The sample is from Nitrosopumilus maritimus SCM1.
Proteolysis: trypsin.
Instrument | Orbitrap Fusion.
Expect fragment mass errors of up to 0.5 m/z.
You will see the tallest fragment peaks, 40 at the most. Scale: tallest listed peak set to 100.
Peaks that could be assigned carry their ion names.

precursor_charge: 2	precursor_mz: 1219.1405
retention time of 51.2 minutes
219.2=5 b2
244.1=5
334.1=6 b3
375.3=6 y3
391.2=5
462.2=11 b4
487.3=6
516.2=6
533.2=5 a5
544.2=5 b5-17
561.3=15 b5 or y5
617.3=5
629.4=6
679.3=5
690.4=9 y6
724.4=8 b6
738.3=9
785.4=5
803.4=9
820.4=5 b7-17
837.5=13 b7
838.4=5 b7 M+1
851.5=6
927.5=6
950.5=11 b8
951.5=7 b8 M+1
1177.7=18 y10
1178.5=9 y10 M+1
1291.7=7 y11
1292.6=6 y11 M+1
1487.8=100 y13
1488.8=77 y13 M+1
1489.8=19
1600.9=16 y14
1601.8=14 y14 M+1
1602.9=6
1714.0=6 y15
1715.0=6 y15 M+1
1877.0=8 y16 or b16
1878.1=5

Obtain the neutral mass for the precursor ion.
From (m/z − 1.00728) × 2 we get 2436.266 Da.

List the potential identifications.
FADQVYLLPVNPQYVESVVEK
Match probability: 0.99

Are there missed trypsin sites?
No missed sites.

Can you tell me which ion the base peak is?
m/z 1487.8 is labelled y13, which refers to the last 13 residues (PVNPQYVESVVEK), charge 1+.